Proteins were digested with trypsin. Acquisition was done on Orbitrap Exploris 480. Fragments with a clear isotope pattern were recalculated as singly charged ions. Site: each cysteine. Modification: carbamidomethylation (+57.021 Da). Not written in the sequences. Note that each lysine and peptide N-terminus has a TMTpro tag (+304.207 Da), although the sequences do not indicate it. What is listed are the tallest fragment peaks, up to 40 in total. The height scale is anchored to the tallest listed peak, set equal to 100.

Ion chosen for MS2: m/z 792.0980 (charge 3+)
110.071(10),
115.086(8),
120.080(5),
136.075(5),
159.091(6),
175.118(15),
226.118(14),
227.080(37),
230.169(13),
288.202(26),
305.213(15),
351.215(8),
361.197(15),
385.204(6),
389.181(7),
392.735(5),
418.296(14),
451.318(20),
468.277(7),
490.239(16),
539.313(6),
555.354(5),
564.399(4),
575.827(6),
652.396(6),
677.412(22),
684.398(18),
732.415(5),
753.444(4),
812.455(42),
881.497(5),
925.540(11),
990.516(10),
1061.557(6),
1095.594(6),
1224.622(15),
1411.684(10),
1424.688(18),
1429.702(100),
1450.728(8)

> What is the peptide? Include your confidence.
- LHEQLPQYATTGSAGLDLR - 99%

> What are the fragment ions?
b4 812.455, y2 288.202, b3 684.398, y1 175.118, whole tag 305.213, y12 1224.622, b1 418.296, b5 925.540, y10 990.516, Imm-H 110.071, int(PQY) 389.181, b7++ 575.827, y11 1061.557, Imm-Y 136.075, b2 555.354

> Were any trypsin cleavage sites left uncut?
No site was missed.

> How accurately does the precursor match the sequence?
Using the theoretical m/z of 792.0944, one obtains an error of +4.6 ppm.

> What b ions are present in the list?
b1, b2, b3, b4, b5 and b7.